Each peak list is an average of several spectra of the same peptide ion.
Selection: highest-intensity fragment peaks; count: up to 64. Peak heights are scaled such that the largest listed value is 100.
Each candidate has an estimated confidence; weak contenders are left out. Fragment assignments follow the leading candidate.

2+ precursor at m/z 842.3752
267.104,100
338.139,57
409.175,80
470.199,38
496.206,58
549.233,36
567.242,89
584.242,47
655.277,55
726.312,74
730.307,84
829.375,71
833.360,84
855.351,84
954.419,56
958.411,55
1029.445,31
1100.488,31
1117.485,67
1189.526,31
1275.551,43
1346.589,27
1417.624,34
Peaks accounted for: b2 = 267.10 | b3 = 338.14 | b4 = 409.18 | y3 = 470.20 | b5 = 496.21 | b6-H2O = 549.23 | b6 = 567.24 | y4 = 584.24 | y5 = 655.28 | y6 = 726.31 | b7 = 730.31 | b8 = 829.38 | precursor-H2O++ = 833.36 | y7 = 855.35 | y8 = 954.42 | b9 = 958.41 | b10 = 1029.45 | b11 = 1100.49 | y9 = 1117.49 | y11 = 1275.55 | y12 = 1346.59 | y13 = 1417.62
Peptide: HEAASAYVEAANC[Carbamidomethyl]YK (firm, 99%)
Formula: C72H106N20O25S | Calculated monoisotopic mass: 1682.7359 Da | Bond coverage: 11 of 14 | Residues whose order the peaks leave open: H1-E2, C13-K15

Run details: Organism(s): Zea mays. Fragmentation technique: CID.